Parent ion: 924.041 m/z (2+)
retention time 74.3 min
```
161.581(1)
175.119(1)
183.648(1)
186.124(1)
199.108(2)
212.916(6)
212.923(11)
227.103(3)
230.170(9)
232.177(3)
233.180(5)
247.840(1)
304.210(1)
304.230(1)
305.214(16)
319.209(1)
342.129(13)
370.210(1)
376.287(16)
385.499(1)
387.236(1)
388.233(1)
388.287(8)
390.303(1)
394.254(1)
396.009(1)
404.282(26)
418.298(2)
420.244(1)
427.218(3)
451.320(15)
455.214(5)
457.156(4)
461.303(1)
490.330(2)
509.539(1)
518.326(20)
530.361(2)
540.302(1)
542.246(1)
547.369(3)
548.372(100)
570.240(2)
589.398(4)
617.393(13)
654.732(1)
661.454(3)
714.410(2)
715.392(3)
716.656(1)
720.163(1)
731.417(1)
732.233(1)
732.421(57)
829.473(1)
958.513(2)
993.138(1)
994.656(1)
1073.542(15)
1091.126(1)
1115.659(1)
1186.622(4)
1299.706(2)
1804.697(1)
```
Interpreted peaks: y1 451.320 | y2 548.372 | y3 661.454 | y7 1115.659 | b1 404.282 | b2 518.326 | b3 617.393 | b4 732.421 | b5 829.473 | b6 958.513 | b7 1073.542 | b8 1186.622 | b9 1299.706 | y2-H2O 530.361 | b4-H2O 714.410 | b4-NH3 715.392 | a1 376.287 | a2 490.330 | a3 589.398 | internal PE-CO 199.108 | internal PE 227.103 | internal DPE 342.129 | internal PEDL 455.214 | internal DPED 457.156 | whole tag 305.214
Candidate peptides:
#1 (+304.21)-VNVDPEDLIPK(+304.21) | 99%
Share of listed intensity explained: 79%; Bond coverage: 10 of 10; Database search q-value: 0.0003; Species: Rattus norvegicus; Measured neutral mass: 1846.067 Da; Order not fixed by the main ion series: none

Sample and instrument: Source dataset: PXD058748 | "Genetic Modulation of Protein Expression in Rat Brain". Sample: Rattus norvegicus. Recorded for this sample: material: whole brain. Protein digestion was performed with trypsin. Mass spectrometer: Orbitrap Fusion. Fragmentation method: HCD.